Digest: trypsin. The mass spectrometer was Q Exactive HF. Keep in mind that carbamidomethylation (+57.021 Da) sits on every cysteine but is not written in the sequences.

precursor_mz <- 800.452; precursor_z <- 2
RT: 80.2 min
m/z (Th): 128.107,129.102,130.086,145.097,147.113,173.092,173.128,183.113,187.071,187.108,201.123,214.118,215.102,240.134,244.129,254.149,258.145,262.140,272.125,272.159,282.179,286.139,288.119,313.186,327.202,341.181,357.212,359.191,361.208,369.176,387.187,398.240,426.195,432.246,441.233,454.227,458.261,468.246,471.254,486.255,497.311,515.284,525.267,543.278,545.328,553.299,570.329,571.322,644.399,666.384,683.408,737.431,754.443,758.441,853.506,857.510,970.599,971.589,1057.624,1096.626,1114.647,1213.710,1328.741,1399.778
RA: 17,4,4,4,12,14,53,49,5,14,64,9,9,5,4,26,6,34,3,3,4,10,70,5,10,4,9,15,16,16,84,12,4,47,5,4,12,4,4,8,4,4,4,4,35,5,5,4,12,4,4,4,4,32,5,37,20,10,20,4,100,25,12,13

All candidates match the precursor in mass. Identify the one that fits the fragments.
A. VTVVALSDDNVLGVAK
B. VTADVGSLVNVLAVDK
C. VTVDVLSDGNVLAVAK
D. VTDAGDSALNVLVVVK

(B)
The number of matched b and y ions is 3 for A, 19 for B, 3 for C and 5 for D.

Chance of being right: 0.99
Labelled peaks: 129.102: y1-H2O, 130.086: y1-NH3, 145.097: int TA-CO, 147.113: y1, 173.092: int TA, 173.128: a2, 183.113: b2-H2O, 187.071: int AD, 187.108: int DV-CO, 201.123: b2, 214.118: int VN, 215.102: int DV, 240.134: int GSL-H2O, 244.129: y2-H2O, 254.149: b3-H2O, 258.145: int GSL, 262.140: y2, 272.125: int DVG, 272.159: b3, 286.139: int ADV, 288.119: int TAD, 313.186: int VNV, 327.202: int LVN, 357.212: int VGSL, 359.191: a4, 361.208: y3, 369.176: b4-H2O, 387.187: b4, 398.240: int NVLA, 432.246: y4, 458.261: a5, 468.246: b5-H2O, 486.255: b5, 515.284: a6, 525.267: b6-H2O, 543.278: b6, 545.328: y5, 644.399: y6, 758.441: y7, 857.510: y8, 970.599: y9, 1057.624: y10, 1114.647: y11, 1213.710: y12, 1328.741: y13, 1399.778: y14